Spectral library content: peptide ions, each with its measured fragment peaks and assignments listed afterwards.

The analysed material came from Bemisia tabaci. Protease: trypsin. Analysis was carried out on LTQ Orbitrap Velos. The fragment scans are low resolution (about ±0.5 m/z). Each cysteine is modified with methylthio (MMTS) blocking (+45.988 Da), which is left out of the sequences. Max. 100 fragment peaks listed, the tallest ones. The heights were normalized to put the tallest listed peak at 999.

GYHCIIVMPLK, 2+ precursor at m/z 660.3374
340.45 = 182
341.48 = 28
357.57 = 233
358.44 = 186
359.51 = 30
470.32 = 40 y4-H2O+
479.17 = 43 a4+
488.32 = 219 y4+
489.31 = 50
501.96 = 71
507.16 = 135 b4+
508.20 = 35 b4+ iso1
528.91 = 25
539.05 = 41
540.15 = 30
541.08 = 33
545.80 = 48
550.39 = 999 y9++
561.18 = 28
566.32 = 53
577.14 = 28
583.33 = 23
585.41 = 24
587.31 = 190 y5+
588.37 = 38 y5+ iso1
592.24 = 58
610.39 = 44
612.26 = 23
614.59 = 25
616.33 = 61
620.26 = 272 b5+
621.41 = 111 b5+ iso1
625.34 = 50
630.37 = 47
631.62 = 69
632.47 = 24
633.43 = 54
634.45 = 29
636.51 = 41
639.04 = 34
641.48 = 55
642.63 = 485
643.31 = 286
644.71 = 32
646.84 = 26
648.11 = 78
648.91 = 32
650.54 = 75
651.44 = 173 prec-H2O++
693.71 = 24
698.34 = 59
699.54 = 55
700.49 = 288 y6+
701.47 = 74 y6+ iso1
703.00 = 25
712.76 = 32
717.04 = 50
718.15 = 31
733.21 = 145 b6+
734.26 = 39 b6+ iso1
735.26 = 29
740.88 = 37
743.37 = 32
744.44 = 38
754.35 = 25
761.44 = 64
771.61 = 26
772.51 = 28
777.61 = 27
803.51 = 25
804.52 = 28
813.51 = 237 y7+
814.51 = 116 y7+ iso1
825.50 = 25
832.32 = 223 b7+
833.35 = 80 b7+ iso1
836.60 = 33
847.35 = 23
849.54 = 27
860.06 = 50
861.17 = 29
869.15 = 342
869.92 = 82
889.62 = 23
916.67 = 28
925.64 = 280
926.36 = 130
926.97 = 35
962.32 = 619 y8+
963.33 = 422
964.38 = 97
976.31 = 30
1076.41 = 30
1077.48 = 58
1080.38 = 28
1089.34 = 39
1090.49 = 33
1099.52 = 43 y9+
1173.41 = 71 b10+
1174.43 = 24 b10+ iso1
P(correct): 0.99

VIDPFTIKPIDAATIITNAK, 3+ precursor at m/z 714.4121
328.42 = 84
332.51 = 47
433.42 = 98 y4+
434.47 = 19 y4+ iso1
443.16 = 33
546.28 = 373 y5+
547.28 = 45 y5+ iso1
549.49 = 21
556.20 = 23
569.47 = 30
582.88 = 20
585.39 = 21
587.41 = 31
592.77 = 23
596.30 = 69
599.49 = 167
605.19 = 93
606.39 = 21
614.35 = 21 y12++
624.28 = 29
626.90 = 37
631.65 = 26
632.84 = 19
635.02 = 58
635.90 = 25
637.93 = 297
644.22 = 19
652.59 = 33
654.25 = 23
655.61 = 25
656.38 = 31
659.38 = 189 y6+
660.42 = 44 y6+ iso1
669.16 = 37
669.83 = 19
673.43 = 21 b6+
675.58 = 33
676.89 = 65
678.55 = 88 y13++
682.49 = 35
683.42 = 56
685.69 = 34
691.44 = 115 b13++
692.34 = 35
696.33 = 26
697.32 = 41
698.49 = 19
701.70 = 33
702.59 = 77
704.84 = 22
724.29 = 26
726.41 = 25
729.39 = 20
733.09 = 140 b14-H2O++
735.06 = 42
739.76 = 25
740.56 = 20
741.96 = 136 b14++
748.72 = 20
760.41 = 191 y7+
761.45 = 54 y7+ iso1
768.52 = 23
782.82 = 23
785.59 = 55
786.47 = 91 b7+
787.43 = 37 b7+ iso1
789.32 = 92
789.95 = 94 b15-NH3++ or b15-H2O++
790.90 = 40
792.47 = 21
798.61 = 93 b15++
802.84 = 27
810.50 = 25
822.04 = 32
831.42 = 67 y8+
832.47 = 32 y8+ iso1
840.18 = 19
841.88 = 21
846.10 = 29
847.09 = 31
849.73 = 20
855.12 = 58
855.99 = 34
858.71 = 29
896.54 = 50
898.64 = 267 y17-H2O++
899.50 = 29
905.64 = 78
906.47 = 23
907.38 = 433 y17++
908.09 = 313
956.15 = 340 y18-H2O++
957.01 = 41
965.10 = 999 y18++
965.87 = 96
970.39 = 22
998.70 = 22
1021.88 = 32
1054.74 = 33
1227.48 = 22
P(correct): 0.99

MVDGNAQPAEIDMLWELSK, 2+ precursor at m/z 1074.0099
454.35 = 19
469.33 = 20
472.32 = 25
476.40 = 34 y4+
477.42 = 13 y4+ iso1
486.36 = 13
489.27 = 17
495.31 = 12
500.18 = 22 b5-NH3+
517.20 = 11
543.28 = 11
568.23 = 14
570.21 = 17
571.29 = 43 b6-NH3+
588.27 = 56 b6+
589.27 = 15 b6+ iso1
600.23 = 14
601.28 = 15
605.33 = 17
606.30 = 19
617.29 = 12
654.34 = 13
662.39 = 41 y5+
663.35 = 23 y5+ iso1
664.34 = 11
665.43 = 12
671.30 = 17
681.23 = 35
682.19 = 41
698.26 = 39 b7-H2O+
699.27 = 186 b7-NH3+
700.36 = 36 b7-NH3+ iso1
716.32 = 91 b7+ or y12++
717.38 = 28
725.44 = 28
775.41 = 23 y6+
776.42 = 14 y6+ iso1
866.11 = 16
867.31 = 13
906.50 = 28 y7+
936.66 = 13
959.69 = 22
963.72 = 12
966.18 = 13
971.48 = 13
996.29 = 41 b10-NH3+
1000.09 = 13
1011.14 = 20
1013.32 = 35 b10+
1021.43 = 89 y8+
1022.42 = 23 y8+ iso1
1030.06 = 21
1032.49 = 20
1037.07 = 18
1042.57 = 12
1047.74 = 12
1053.34 = 19
1055.73 = 36
1056.46 = 46
1057.37 = 18
1059.56 = 21
1091.56 = 13
1126.34 = 20 b11+
1127.58 = 15
1134.42 = 104 y9+
1135.39 = 45 y9+ iso1
1136.48 = 15
1200.89 = 20
1246.35 = 12
1254.65 = 17
1260.48 = 12
1263.47 = 60 y10+
1264.43 = 24 y10+ iso1
1265.47 = 12
1334.68 = 15
1335.53 = 14
1372.31 = 13
1389.63 = 12
1413.58 = 24 y12-H2O+
1414.63 = 17
1415.72 = 12
1424.18 = 14
1431.54 = 999 y12+
1432.55 = 608 y12+ iso1
1433.55 = 245
1468.54 = 16
1485.53 = 16
1486.53 = 14
1542.71 = 31 y13-NH3+
1543.61 = 37 y13-NH3+ iso1
1544.50 = 13
1559.58 = 93 y13+
1560.57 = 79 y13+ iso1
1561.69 = 16
1630.69 = 67 y14+
1631.73 = 39 y14+ iso1
1632.76 = 13
1672.53 = 12
1801.59 = 16
1896.80 = 11
P(correct): 0.99

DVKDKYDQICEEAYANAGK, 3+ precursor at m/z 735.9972
389.50 = 130
407.31 = 51
432.77 = 64
458.30 = 52 b4+
460.37 = 220
461.42 = 50
470.41 = 302
471.43 = 188
479.08 = 63
539.44 = 165
541.43 = 70
544.46 = 83 b9-H2O++
551.82 = 52
553.10 = 96 b9++
553.75 = 66
613.60 = 71
617.56 = 218
618.23 = 95
623.25 = 529 y6+
624.40 = 130 y6+ iso1
628.00 = 76
642.49 = 60
643.43 = 60
650.13 = 94
664.95 = 371 y17+++
673.34 = 103
678.65 = 52
684.32 = 105
685.58 = 135
691.59 = 52
692.40 = 122 b11++
693.42 = 93
694.34 = 446 y7+
695.37 = 185 y7+ iso1
698.00 = 999 y18+++
699.29 = 58
709.40 = 62
717.98 = 147
718.92 = 56
720.73 = 57
725.08 = 52
727.00 = 182
727.82 = 77
748.31 = 51
749.31 = 53 b6+
757.00 = 141 b12++
757.93 = 50
772.40 = 60
783.79 = 101
786.47 = 202
787.44 = 168
788.47 = 88
792.53 = 280 b13++
793.23 = 65
823.32 = 318 y8+
824.43 = 142 y8+ iso1
827.89 = 53
834.25 = 80
860.01 = 74
864.39 = 111 b7+
865.39 = 97
873.68 = 65
874.56 = 190
885.33 = 63
886.52 = 55
891.31 = 153
892.31 = 62
896.89 = 61
909.61 = 56
914.54 = 107
915.52 = 102
923.64 = 77
932.51 = 229 y16++
933.45 = 75
952.34 = 305 y9+
953.30 = 129 y9+ iso1
966.41 = 123 b16++
974.33 = 51
983.30 = 90
984.24 = 71
992.51 = 77 b8+
993.47 = 66
996.49 = 351 y17++
997.48 = 97
1000.30 = 64
1001.41 = 115
1002.47 = 117
1063.22 = 53
1064.34 = 82
1101.25 = 497 y10+
1102.26 = 230 y10+ iso1
1103.35 = 122
1105.48 = 56 b9+
1106.45 = 59
1120.43 = 57
1121.36 = 78
1122.44 = 53
1212.43 = 58
1214.38 = 55 y11+
1324.23 = 68
P(correct): 0.99

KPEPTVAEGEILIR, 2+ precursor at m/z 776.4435
226.26 = 42 b2+
320.54 = 44
337.46 = 215
338.53 = 45
355.47 = 59
401.62 = 32
409.42 = 34
480.39 = 32
514.38 = 137 y4+
515.38 = 47 y4+ iso1
524.18 = 38
532.29 = 82
538.45 = 31
549.29 = 59
553.26 = 68 b5+
553.94 = 53
563.29 = 130
564.36 = 48
599.52 = 210 y11++
602.30 = 35
608.16 = 86
645.51 = 34
646.46 = 42
652.37 = 60 b6+
653.40 = 63
662.44 = 33
663.99 = 62
666.78 = 32
672.00 = 34
678.08 = 35
683.26 = 46 y6-NH3+
687.40 = 33
688.51 = 33
691.19 = 56
699.76 = 79
700.46 = 285 y6+
701.42 = 62 y6+ iso1
704.13 = 40
705.82 = 999
712.47 = 193 y13++
723.46 = 55 b7+
724.36 = 60
725.54 = 33
729.23 = 30
733.62 = 34
735.64 = 46
739.37 = 35
740.31 = 44
741.38 = 88
742.32 = 39
743.45 = 84
744.34 = 44
745.61 = 55
746.43 = 63
749.19 = 42
750.10 = 32
751.05 = 40
754.58 = 143
755.59 = 54
757.02 = 65
758.45 = 252
759.39 = 552
760.58 = 204
761.54 = 56
762.55 = 33
764.44 = 57
767.63 = 965 prec-H2O++
768.40 = 216
826.50 = 48
829.41 = 151 y7+
830.47 = 61 y7+ iso1
852.41 = 54 b8+
861.34 = 40
882.94 = 102
900.43 = 349 y8+
901.41 = 165 y8+ iso1
910.63 = 57
911.54 = 119
912.49 = 34
981.10 = 31
999.50 = 90 y9+
1000.51 = 34 y9+ iso1
1003.46 = 46
1016.49 = 46
1021.39 = 48 b10-NH3+
1022.36 = 37 b10-NH3+ iso1
1038.36 = 88 b10+
1039.36 = 35 b10+ iso1
1049.49 = 31
1058.07 = 330
1100.52 = 46 y10+
1197.52 = 840 y11+
1198.53 = 493 y11+ iso1
1308.50 = 58
1309.55 = 37
1326.54 = 188 y12+
1327.53 = 120 y12+ iso1
1377.58 = 39 b13+
1423.55 = 107 y13+
1424.52 = 74 y13+ iso1
P(correct): 0.99